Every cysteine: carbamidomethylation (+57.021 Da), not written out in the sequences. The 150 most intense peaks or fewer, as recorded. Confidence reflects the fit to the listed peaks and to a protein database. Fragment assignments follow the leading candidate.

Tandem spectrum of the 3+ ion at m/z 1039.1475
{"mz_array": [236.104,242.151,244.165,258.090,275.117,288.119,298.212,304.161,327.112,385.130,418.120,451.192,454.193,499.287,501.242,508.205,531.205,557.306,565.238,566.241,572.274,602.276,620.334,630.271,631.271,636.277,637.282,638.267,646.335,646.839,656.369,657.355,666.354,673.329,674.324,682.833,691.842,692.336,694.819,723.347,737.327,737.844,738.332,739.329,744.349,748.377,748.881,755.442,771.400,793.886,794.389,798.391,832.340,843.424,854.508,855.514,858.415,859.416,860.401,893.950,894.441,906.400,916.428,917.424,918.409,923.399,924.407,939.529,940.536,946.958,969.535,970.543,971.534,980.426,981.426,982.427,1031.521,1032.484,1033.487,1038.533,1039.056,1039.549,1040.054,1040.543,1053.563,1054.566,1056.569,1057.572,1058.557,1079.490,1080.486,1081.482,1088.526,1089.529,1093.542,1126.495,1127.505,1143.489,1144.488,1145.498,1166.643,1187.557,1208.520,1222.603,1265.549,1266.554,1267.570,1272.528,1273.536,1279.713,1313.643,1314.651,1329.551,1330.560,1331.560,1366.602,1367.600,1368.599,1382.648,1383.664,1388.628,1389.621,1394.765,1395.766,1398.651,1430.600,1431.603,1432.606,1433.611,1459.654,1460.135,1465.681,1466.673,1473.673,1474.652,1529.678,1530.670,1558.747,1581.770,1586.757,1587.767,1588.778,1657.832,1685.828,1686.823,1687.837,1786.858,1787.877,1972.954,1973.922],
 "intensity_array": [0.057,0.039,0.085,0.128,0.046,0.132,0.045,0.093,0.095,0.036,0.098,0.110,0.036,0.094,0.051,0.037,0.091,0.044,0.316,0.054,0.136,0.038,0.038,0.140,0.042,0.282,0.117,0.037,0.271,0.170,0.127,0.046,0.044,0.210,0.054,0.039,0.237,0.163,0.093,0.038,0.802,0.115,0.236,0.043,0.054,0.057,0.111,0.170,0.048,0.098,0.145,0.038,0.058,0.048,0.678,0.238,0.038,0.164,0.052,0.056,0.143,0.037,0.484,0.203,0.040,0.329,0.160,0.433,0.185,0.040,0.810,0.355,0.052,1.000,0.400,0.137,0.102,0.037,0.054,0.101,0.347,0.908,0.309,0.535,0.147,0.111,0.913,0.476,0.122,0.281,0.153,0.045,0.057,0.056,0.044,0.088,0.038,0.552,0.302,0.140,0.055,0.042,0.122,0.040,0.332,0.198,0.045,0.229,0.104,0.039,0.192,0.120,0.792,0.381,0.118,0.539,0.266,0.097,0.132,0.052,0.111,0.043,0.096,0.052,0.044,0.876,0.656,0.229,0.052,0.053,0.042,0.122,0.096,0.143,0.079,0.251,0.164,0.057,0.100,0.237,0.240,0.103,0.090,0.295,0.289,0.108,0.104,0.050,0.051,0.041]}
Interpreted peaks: 258.090 = PC internal, 288.119 = TGE internal, 298.212 = b3, 304.161 = y2, 418.120 = PCC internal, 451.192 = y3, 501.242 = y4-CH4SO, 531.205 = PCCL internal, 565.238 = y4, 566.241 = y4 iso1, 572.274 = y5-CH4SO, 630.271 = PCCLV internal, 631.271 = PCCLV internal iso1, 636.277 = y5, 637.282 = y5 iso1, 656.369 = b6, 673.329 = y6-CH4SO, 737.327 = y6, 738.332 = y6 iso1, 739.329 = y6 iso2, 755.442 = b7, 793.886 = b14^2, 794.389 = b14^2 iso1, 843.424 = b15^2, 854.508 = b8, 855.514 = b8 iso1, 893.950 = b16^2, 916.428 = y8-CH4SO, 917.424 = y8-CH4SO iso1, 923.399 = y7, 924.407 = y7 iso1, 969.535 = b9, 970.543 = b9 iso1, 980.426 = y8, 981.426 = y8 iso1, 982.427 = y8 iso2, 1033.487 = p-NH3^3, 1056.569 = b10, 1057.572 = b10 iso1, 1079.490 = y9-CH4SO, 1080.486 = y9-CH4SO iso1, 1081.482 = y9-CH4SO iso2, 1143.489 = y9, 1144.488 = y9 iso1, 1145.498 = y9 iso2, 1265.549 = y11-CH4SO, 1266.554 = y11-CH4SO iso1, 1272.528 = y10, 1273.536 = y10 iso1, 1313.643 = b12, 1314.651 = b12 iso1, 1329.551 = y11, 1330.560 = y11 iso1, 1331.560 = y11 iso2, 1366.602 = y12-CH4SO, 1367.600 = y12-CH4SO iso1, 1368.599 = y12-CH4SO iso2, 1430.600 = y12, 1431.603 = y12 iso1, 1432.606 = y12 iso2, 1433.611 = y12 iso3, 1473.673 = b13, 1529.678 = y13, 1530.670 = y13 iso1, 1586.757 = b14, 1587.767 = b14 iso1, 1588.778 = b14 iso2, 1657.832 = a15, 1685.828 = b15, 1686.823 = b15 iso1, 1687.837 = b15 iso2, 1786.858 = b16, 1972.954 = b18
Possible sequences: {"VVVSDRVVDSPCCLVTGEYGWTANM[Oxidation]ER": "confident"}
Formula: C131H207N37O45S3
Theoretical neutral mass: 3114.4209 Da
Share of listed intensity explained: 70%
Cleavages seen: 20 of 26
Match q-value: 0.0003
Observed mass: 3114.421 Da
Stretches of unproven order: S4-R6, P11-C12, E26-R27

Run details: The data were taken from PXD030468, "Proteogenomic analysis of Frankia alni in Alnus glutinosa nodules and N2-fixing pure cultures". Recorded for this sample: organism: Frankia alni; strain: ACN14a. Digestion was done with trypsin. The instrument was Q Exactive HF.